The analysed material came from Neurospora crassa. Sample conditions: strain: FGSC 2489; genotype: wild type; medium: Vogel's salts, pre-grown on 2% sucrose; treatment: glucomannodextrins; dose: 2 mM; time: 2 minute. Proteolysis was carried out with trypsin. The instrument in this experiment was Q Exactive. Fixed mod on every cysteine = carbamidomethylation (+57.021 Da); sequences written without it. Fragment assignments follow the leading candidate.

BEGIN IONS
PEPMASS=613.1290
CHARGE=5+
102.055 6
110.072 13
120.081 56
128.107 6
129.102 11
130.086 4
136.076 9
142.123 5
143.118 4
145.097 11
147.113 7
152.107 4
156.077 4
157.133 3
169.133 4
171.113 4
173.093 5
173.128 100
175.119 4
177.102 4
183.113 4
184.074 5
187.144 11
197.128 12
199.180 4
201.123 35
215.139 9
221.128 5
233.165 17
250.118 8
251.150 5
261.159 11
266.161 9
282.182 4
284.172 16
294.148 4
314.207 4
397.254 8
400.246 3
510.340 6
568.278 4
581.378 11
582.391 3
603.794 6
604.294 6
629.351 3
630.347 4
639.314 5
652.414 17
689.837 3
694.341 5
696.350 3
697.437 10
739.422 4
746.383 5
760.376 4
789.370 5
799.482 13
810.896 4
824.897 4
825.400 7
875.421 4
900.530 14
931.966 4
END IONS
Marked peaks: 147.113 is y1, 284.172 is y2, 397.254 is y3, 510.340 is y4, 581.378 is y5, 652.414 is y6, 799.482 is y7, 400.246 is y7 2+, 900.530 is y8, 629.351 is y11 2+, 201.123 is b2, 314.207 is b3, 129.102 is y1-H2O, 130.086 is y1-NH3, 266.161 is y2-H2O, 183.113 is b2-H2O, 173.128 is a2, 145.097 is TA-CO internal, 173.093 is TA internal, 187.144 is LT-CO internal, 197.128 is LT-H2O internal, 215.139 is LT internal, 251.150 is LH internal, 102.055 is imm E, 110.072 is imm H, 120.081 is imm F
Ranking:
* SILTAGFNCVLHVHAAIEEVTFAALLHK: 0.90
Calculated monoisotopic mass: 3060.6219 Da | Precursor mass error: -4.3 ppm | Share of listed intensity explained: 66% | Bonds covered: 11 of 27 | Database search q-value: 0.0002 | From protein: Elongation factor 1-alpha (NCU04790, V5IKU8) | Protein's organism: Neurospora crassa | Measured neutral mass: 3060.609 Da